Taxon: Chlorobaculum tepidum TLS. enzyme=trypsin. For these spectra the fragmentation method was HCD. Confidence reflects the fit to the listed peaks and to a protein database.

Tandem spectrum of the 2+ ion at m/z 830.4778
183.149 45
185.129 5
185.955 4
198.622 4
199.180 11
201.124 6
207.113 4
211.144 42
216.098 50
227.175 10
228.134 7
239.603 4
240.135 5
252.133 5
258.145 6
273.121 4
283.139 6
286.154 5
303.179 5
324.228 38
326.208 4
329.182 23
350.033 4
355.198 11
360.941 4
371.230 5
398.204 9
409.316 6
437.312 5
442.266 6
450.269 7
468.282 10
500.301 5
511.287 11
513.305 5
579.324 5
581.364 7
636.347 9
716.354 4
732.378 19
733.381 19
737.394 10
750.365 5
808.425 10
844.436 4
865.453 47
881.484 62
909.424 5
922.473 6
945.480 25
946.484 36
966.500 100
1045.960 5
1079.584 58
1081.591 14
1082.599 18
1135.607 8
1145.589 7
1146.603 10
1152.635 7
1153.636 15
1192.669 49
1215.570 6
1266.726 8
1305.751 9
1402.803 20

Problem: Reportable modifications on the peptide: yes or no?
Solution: No, none to report.

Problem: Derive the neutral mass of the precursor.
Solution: M = (m/z − 1.00728) × 2 = 1658.941 Da.

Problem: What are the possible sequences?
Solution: {"SGIPILITGATGYIGAR": "99%"}

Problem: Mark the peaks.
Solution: y3 +GAR = 303.18; y5 +YI = 579.32; y6 +G = 636.35; y7 +T = 737.39; y8 +A = 808.43; y9 +G = 865.45; y10 +T = 966.50; y11 +I = 1079.58; y12 +L = 1192.67; y13 +I = 1305.75; y14 +P = 1402.80; b3 +SGI = 258.15; b4 +P = 355.20; b5 +I = 468.28; b6 +L = 581.36; y3-17 = 286.15; b3-18 = 240.14; b5-18 = 450.27; internal-IPI = 324.23; internal-IPIL = 437.31
Further peaks fit a co-eluting peptide: TNILASIPVGEAM(+15.99)LGR, 2+, precursor 829.45. Ions: b2 = 216.10; b3 = 329.18; b4 = 442.27; b5 = 513.31; y9 = 945.48